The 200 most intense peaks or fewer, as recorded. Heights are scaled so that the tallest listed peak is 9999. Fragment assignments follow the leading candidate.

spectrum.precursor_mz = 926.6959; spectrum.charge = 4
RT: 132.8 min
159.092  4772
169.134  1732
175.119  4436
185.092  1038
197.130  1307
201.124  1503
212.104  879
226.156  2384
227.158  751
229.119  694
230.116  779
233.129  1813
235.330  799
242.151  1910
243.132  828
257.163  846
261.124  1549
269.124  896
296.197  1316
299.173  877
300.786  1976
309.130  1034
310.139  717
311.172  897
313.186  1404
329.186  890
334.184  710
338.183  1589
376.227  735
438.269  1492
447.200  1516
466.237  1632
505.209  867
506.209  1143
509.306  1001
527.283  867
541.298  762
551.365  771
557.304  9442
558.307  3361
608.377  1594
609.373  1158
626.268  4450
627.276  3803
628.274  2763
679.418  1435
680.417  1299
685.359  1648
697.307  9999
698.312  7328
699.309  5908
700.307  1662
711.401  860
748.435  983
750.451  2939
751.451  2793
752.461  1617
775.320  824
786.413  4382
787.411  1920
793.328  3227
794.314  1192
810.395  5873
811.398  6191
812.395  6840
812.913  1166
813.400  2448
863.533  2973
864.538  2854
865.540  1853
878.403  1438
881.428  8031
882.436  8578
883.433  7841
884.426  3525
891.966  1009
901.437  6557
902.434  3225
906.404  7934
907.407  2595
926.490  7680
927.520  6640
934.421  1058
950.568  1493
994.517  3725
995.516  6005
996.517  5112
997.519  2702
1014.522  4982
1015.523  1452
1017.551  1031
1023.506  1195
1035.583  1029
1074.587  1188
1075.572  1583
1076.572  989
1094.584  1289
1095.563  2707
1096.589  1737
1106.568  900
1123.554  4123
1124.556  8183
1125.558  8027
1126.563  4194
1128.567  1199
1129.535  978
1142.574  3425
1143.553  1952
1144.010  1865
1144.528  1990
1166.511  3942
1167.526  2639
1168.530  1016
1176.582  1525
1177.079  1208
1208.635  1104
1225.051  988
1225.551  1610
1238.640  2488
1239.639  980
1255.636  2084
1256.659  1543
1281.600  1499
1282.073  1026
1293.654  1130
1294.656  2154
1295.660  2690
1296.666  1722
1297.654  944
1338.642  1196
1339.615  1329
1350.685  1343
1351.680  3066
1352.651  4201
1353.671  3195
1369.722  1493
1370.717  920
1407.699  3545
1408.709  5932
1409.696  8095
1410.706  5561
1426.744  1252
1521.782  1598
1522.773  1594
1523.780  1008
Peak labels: y1 (175.119), y5 (557.304), y6 (685.359), y7 (786.413), y8 (901.437), y9 (1014.522), y10 (1142.574), y20²⁺ (1176.582), b3 (309.130), b8 (793.328), b9 (906.404), b11 (1166.511), b21²⁺ (1225.051), b22²⁺ (1281.600), y6-H2O²⁺ (334.184), y10-H2O (1124.556), y11-NH3 (1238.640), b8-H2O (775.320), int(GNP) (269.124), int(PYW) (447.200), imm W (159.092), y5 isotope (558.307), y7 isotope (787.411), y8 isotope (902.434), b9 isotope (907.407), y9 isotope (1015.523), y10-H2O isotope (1125.558), y10-H2O 2nd isotope (1126.563), y20²⁺ isotope (1177.079), b21²⁺ isotope (1225.551), y11-NH3 isotope (1239.639)
Possible sequences: {"HGNPNSEGLPYWPVLDHDEQYLQLDTQPAVDR": "90%"}
Modifications: none
Calculated monoisotopic mass: 3702.7339 Da
Precursor error: +5.6 ppm
Share of listed intensity explained: 27%
Neutral mass: 3702.754 Da
Residues whose order the peaks leave open: H1-N3, P4-G8, P10-Y11, P13-Y21, P28-D31
Likely also present: SPKPVVAAISGSC(cam)LGGGLELAIAC(cam)QYR [z=3] - b2 (185.092), b3 (313.186), y2 (338.183), b5 (509.306), b6 (608.377), y4 (626.268), b7 (679.418), y5 (697.307), b8 (750.451), y6 (810.395), b9 (863.533), y7 (881.428), b10 (950.568), y8 (994.517), y9 (1123.554), y11 (1293.654), y12 (1350.685), y13 (1407.699)

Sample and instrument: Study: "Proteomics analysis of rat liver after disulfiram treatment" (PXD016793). Origin (species): Rattus norvegicus. Liver homogenized in sodium deoxycholate buffer, reduced/alkylated (TCEP, chloroacetamide), trypsin digested, SDB-RPS StageTip cleanup; nanoLC C18 120 min gradient, Q Exactive HF-X DDA top20 HCD positive mode; MaxQuant LFQ. Conditions of this sample: strain: Sprague-Dawley; material: liver; treatment: none (standard diet alone); dose: 0 mg/kg body weight; medium: standard diet; time: 12 weeks. Peptides were generated by digestion with trypsin. Precursor fragmentation: HCD.